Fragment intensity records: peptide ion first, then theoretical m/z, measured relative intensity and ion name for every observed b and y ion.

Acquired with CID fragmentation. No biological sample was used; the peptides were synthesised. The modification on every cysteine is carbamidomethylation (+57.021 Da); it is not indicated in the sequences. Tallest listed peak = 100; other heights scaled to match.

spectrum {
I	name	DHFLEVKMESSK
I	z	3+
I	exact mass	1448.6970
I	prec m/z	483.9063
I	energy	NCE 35
peak 147.113 I=1 y1
peak 161.092 I=1 y3 2+
peak 234.145 I=1 y2
peak 253.093 I=19 b2
peak 257.126 I=1 b4 2+
peak 291.134 I=2 y5 2+
peak 321.177 I=6 y3
peak 355.181 I=8 y6 2+
peak 371.182 I=5 b6 2+
peak 400.162 I=9 b3
peak 404.715 I=100 y7 2+
peak 435.229 I=1 b7 2+
peak 450.219 I=8 y4
peak 469.237 I=3 y8 2+
peak 513.246 I=5 b4
peak 525.779 I=12 y9 2+
peak 565.271 I=2 b9 2+
peak 581.260 I=32 y5
peak 599.313 I=59 y10 2+
peak 608.787 I=2 b10 2+
peak 642.288 I=36 b5
peak 652.303 I=3 b11 2+
peak 667.842 I=2 y11 2+
peak 709.355 I=6 y6
peak 741.357 I=9 b6
peak 808.423 I=2 y7
peak 869.452 I=1 b7
peak 937.466 I=3 y8
peak 1000.492 I=1 b8
peak 1050.550 I=1 y9
peak 1129.535 I=1 b9
}

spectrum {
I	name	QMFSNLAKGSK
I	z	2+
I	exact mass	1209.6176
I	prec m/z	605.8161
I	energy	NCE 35
peak 234.145 I=5 y2
peak 260.106 I=15 b2
peak 291.166 I=39 y3
peak 302.195 I=1 y6 2+
peak 359.216 I=3 y7 2+
peak 402.732 I=11 y8 2+
peak 407.175 I=17 b3
peak 419.261 I=21 y4
peak 476.267 I=25 y9 2+
peak 489.247 I=3 b9 2+
peak 490.298 I=39 y5
peak 494.207 I=4 b4
peak 532.763 I=28 b10 2+
peak 541.787 I=36 y10 2+
peak 608.250 I=1 b5
peak 717.425 I=27 y7
peak 721.334 I=7 b6
peak 792.371 I=6 b7
peak 804.457 I=56 y8
peak 920.466 I=7 b8
peak 951.526 I=100 y9
peak 977.487 I=4 b9
peak 1064.519 I=18 b10
peak 1082.566 I=14 y10
}

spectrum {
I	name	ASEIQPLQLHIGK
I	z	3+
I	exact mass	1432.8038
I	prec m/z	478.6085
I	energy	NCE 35
peak 147.113 I=1 y1
peak 159.076 I=11 b2
peak 159.113 I=11 y3 2+
peak 204.134 I=2 y2
peak 227.642 I=1 y4 2+
peak 288.119 I=8 b3
peak 317.218 I=2 y3
peak 348.214 I=2 y6 2+
peak 401.203 I=11 b4
peak 404.756 I=1 y7 2+
peak 517.311 I=14 y9 2+
peak 529.262 I=7 b5
peak 559.304 I=1 b10 2+
peak 567.361 I=4 y5
peak 573.853 I=41 y10 2+
peak 615.846 I=1 b11 2+
peak 626.314 I=2 b6
peak 638.375 I=100 y11 2+
peak 644.356 I=1 b12 2+
peak 681.891 I=54 y12 2+
peak 695.420 I=9 y6
peak 739.398 I=1 b7
peak 808.504 I=1 y7
peak 867.457 I=1 b8
peak 905.557 I=13 y8
peak 980.541 I=1 b9
peak 1033.615 I=1 y9
peak 1146.699 I=1 y10
}

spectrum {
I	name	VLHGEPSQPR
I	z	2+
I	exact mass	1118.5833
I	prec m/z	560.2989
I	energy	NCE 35
peak 175.119 I=1 y1
peak 213.160 I=1 b2
peak 272.172 I=2 y2
peak 350.219 I=13 b3
peak 357.182 I=1 y6 2+
peak 360.687 I=1 b7 2+
peak 385.693 I=1 y7 2+
peak 400.230 I=1 y3
peak 407.240 I=2 b4
peak 424.717 I=1 b8 2+
peak 454.223 I=100 y8 2+
peak 473.243 I=1 b9 2+
peak 487.262 I=1 y4
peak 510.765 I=7 y9 2+
peak 536.283 I=15 b5
peak 584.315 I=25 y5
peak 633.336 I=1 b6
peak 713.358 I=6 y6
peak 720.367 I=1 b7
peak 770.379 I=31 y7
peak 848.426 I=2 b8
peak 907.438 I=4 y8
peak 945.479 I=1 b9
peak 1020.522 I=1 y9
}

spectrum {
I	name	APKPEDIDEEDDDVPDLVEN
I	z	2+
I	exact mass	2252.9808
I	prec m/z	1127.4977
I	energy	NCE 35
peak 361.172 I=1 y3
peak 474.256 I=1 y4
peak 523.287 I=1 b5
peak 589.283 I=1 y5
peak 620.272 I=1 b11 2+
peak 638.314 I=3 b6
peak 686.336 I=47 y6
peak 735.299 I=1 b13 2+
peak 751.398 I=7 b7
peak 784.834 I=1 b14 2+
peak 785.404 I=10 y7
peak 833.360 I=1 b15 2+
peak 866.425 I=9 b8
peak 890.873 I=4 b16 2+
peak 900.431 I=2 y8
peak 947.415 I=16 b17 2+
peak 995.468 I=7 b9
peak 996.950 I=23 b18 2+
peak 1015.458 I=4 y9
peak 1043.453 I=1 y18 2+
peak 1061.471 I=26 b19 2+
peak 1091.979 I=3 y19 2+
peak 1130.485 I=1 y10
peak 1239.538 I=10 b11
peak 1259.527 I=2 y11
peak 1354.564 I=10 b12
peak 1388.570 I=4 y12
peak 1469.591 I=18 b13
peak 1503.597 I=2 y13
peak 1568.660 I=100 b14
peak 1616.681 I=1 y14
peak 1665.713 I=1 b15
peak 1731.708 I=1 y15
peak 1780.740 I=7 b16
peak 1860.750 I=1 y16
peak 1893.824 I=5 b17
peak 1957.803 I=3 y17
peak 1992.892 I=3 b18
}

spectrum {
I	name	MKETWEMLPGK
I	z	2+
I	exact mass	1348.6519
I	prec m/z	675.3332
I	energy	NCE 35
peak 204.134 I=3 y2
peak 260.143 I=17 b2
peak 301.187 I=72 y3
peak 389.185 I=18 b3
peak 403.181 I=1 b6 2+
peak 414.271 I=14 y4
peak 490.233 I=9 b4
peak 525.243 I=2 b8 2+
peak 545.312 I=20 y5
peak 602.280 I=4 b10 2+
peak 609.813 I=36 y10 2+
peak 805.355 I=12 b6
peak 860.433 I=29 y7
peak 936.395 I=14 b7
peak 961.481 I=48 y8
peak 1049.479 I=100 b8
peak 1090.524 I=77 y9
peak 1146.532 I=4 b9
peak 1203.554 I=9 b10
peak 1218.619 I=4 y10
}

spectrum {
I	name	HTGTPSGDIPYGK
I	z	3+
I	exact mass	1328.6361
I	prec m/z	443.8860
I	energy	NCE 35
peak 147.113 I=1 y1
peak 148.571 I=1 b3 2+
peak 184.102 I=1 y3 2+
peak 199.095 I=1 b4 2+
peak 204.134 I=2 y2
peak 232.629 I=12 y4 2+
peak 239.114 I=2 b2
peak 247.622 I=2 b5 2+
peak 289.171 I=6 y5 2+
peak 291.138 I=8 b6 2+
peak 319.648 I=1 b7 2+
peak 346.684 I=2 y6 2+
peak 367.198 I=3 y3
peak 375.195 I=10 y7 2+
peak 377.162 I=6 b8 2+
peak 397.183 I=16 b4
peak 418.711 I=1 y8 2+
peak 433.704 I=59 b9 2+
peak 464.250 I=100 y4
peak 467.237 I=6 y9 2+
peak 482.230 I=1 b10 2+
peak 494.236 I=1 b5
peak 517.761 I=1 y10 2+
peak 546.272 I=1 y11 2+
peak 563.762 I=3 b11 2+
peak 577.334 I=8 y5
peak 581.268 I=7 b6
peak 592.273 I=2 b12 2+
peak 638.289 I=2 b7
peak 692.361 I=8 y6
peak 749.383 I=7 y7
peak 753.316 I=16 b8
peak 836.415 I=2 y8
peak 866.400 I=2 b9
peak 1034.515 I=1 y10
}

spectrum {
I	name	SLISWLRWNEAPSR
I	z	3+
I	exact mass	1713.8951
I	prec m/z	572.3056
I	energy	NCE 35
peak 175.119 I=1 y1
peak 180.106 I=1 y3 2+
peak 201.123 I=12 b2
peak 262.151 I=1 y2
peak 280.145 I=1 y5 2+
peak 314.207 I=10 b3
peak 337.167 I=1 y6 2+
peak 359.204 I=14 y3
peak 401.239 I=6 b4
peak 428.756 I=6 b7 2+
peak 430.206 I=16 y7 2+
peak 430.241 I=16 y4
peak 508.257 I=29 y8 2+
peak 521.795 I=5 b8 2+
peak 559.283 I=13 y5
peak 564.799 I=37 y9 2+
peak 578.817 I=1 b9 2+
peak 587.319 I=6 b5
peak 643.338 I=12 b10 2+
peak 657.839 I=27 y10 2+
peak 673.326 I=5 y6
peak 678.857 I=7 b11 2+
peak 700.403 I=9 b6
peak 701.355 I=92 y11 2+
peak 727.383 I=4 b12 2+
peak 757.897 I=100 y12 2+
peak 770.899 I=2 b13 2+
peak 814.439 I=2 y13 2+
peak 856.504 I=3 b7
peak 859.406 I=5 y7
peak 1015.507 I=2 y8
peak 1042.583 I=1 b8
peak 1156.626 I=1 b9
peak 1285.669 I=1 b10
}

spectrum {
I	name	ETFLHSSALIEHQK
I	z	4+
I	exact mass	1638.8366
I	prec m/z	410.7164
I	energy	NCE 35
peak 138.082 I=1 y3 3+
peak 138.089 I=1 y2 2+
peak 147.113 I=1 y1
peak 181.096 I=1 y4 3+
peak 218.790 I=1 y5 3+
peak 231.098 I=1 b2
peak 256.485 I=1 y6 3+
peak 271.140 I=1 y4 2+
peak 275.171 I=1 y2
peak 309.175 I=1 y8 3+
peak 314.658 I=4 b5 2+
peak 358.174 I=1 b6 2+
peak 378.166 I=2 b3
peak 384.224 I=100 y6 2+
peak 412.230 I=1 y3
peak 419.743 I=7 y7 2+
peak 421.567 I=1 y11 3+
peak 437.209 I=1 b8 2+
peak 463.259 I=2 y8 2+
peak 470.589 I=1 y12 3+
peak 491.250 I=1 b4
peak 493.751 I=1 b9 2+
peak 498.584 I=1 b13 3+
peak 504.272 I=3 y13 3+
peak 506.775 I=4 y9 2+
peak 541.273 I=2 y4
peak 550.293 I=2 b10 2+
peak 575.304 I=2 y10 2+
peak 614.814 I=1 b11 2+
peak 628.309 I=1 b5
peak 631.846 I=1 y11 2+
peak 654.357 I=1 y5
peak 683.344 I=1 b12 2+
peak 705.380 I=1 y12 2+
peak 715.341 I=1 b6
peak 747.373 I=1 b13 2+
peak 767.441 I=1 y6
peak 838.478 I=1 y7
peak 873.410 I=1 b8
peak 925.510 I=1 y8
peak 986.494 I=1 b9
}

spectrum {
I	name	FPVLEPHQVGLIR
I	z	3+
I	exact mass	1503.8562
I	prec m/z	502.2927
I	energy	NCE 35
peak 175.119 I=1 y1
peak 201.147 I=1 y3 2+
peak 229.658 I=1 y4 2+
peak 245.128 I=7 b2
peak 279.192 I=1 y5 2+
peak 288.203 I=1 y2
peak 343.221 I=1 y6 2+
peak 344.197 I=4 b3
peak 401.287 I=3 y3
peak 410.721 I=5 b7 2+
peak 411.751 I=7 y7 2+
peak 457.281 I=2 b4
peak 458.309 I=9 y4
peak 460.277 I=100 y8 2+
peak 474.751 I=14 b8 2+
peak 524.285 I=2 b9 2+
peak 524.799 I=8 y9 2+
peak 552.795 I=1 b10 2+
peak 557.377 I=9 y5
peak 581.341 I=18 y10 2+
peak 586.324 I=20 b5
peak 609.338 I=1 b11 2+
peak 630.875 I=35 y11 2+
peak 665.880 I=1 b12 2+
peak 679.401 I=13 y12 2+
peak 683.376 I=1 b6
peak 685.436 I=9 y6
peak 820.435 I=3 b7
peak 822.494 I=1 y7
peak 919.547 I=3 y8
peak 948.494 I=1 b8
peak 1048.590 I=1 y9
peak 1104.584 I=1 b10
peak 1161.674 I=1 y10
peak 1217.668 I=1 b11
}

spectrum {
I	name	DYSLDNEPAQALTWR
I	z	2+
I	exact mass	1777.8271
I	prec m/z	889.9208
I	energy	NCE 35
peak 279.098 I=1 b2
peak 361.198 I=8 y2
peak 366.130 I=2 b3
peak 423.235 I=1 y7 2+
peak 462.246 I=26 y3
peak 471.761 I=1 y8 2+
peak 479.214 I=2 b4
peak 536.283 I=1 y9 2+
peak 575.330 I=15 y4
peak 593.304 I=1 y10 2+
peak 594.241 I=4 b5
peak 646.367 I=22 y5
peak 650.818 I=1 y11 2+
peak 707.360 I=7 y12 2+
peak 708.284 I=4 b6
peak 750.876 I=16 y13 2+
peak 774.426 I=10 y6
peak 832.407 I=4 y14 2+
peak 837.326 I=32 b7
peak 845.463 I=4 y7
peak 934.379 I=1 b8
peak 942.516 I=100 y8
peak 1005.416 I=3 b9
peak 1071.558 I=15 y9
peak 1133.475 I=8 b10
peak 1185.601 I=14 y10
peak 1204.512 I=7 b11
peak 1300.628 I=21 y11
peak 1317.596 I=15 b12
peak 1413.712 I=1 y12
peak 1418.643 I=5 b13
peak 1500.744 I=1 y13
peak 1604.723 I=4 b14
}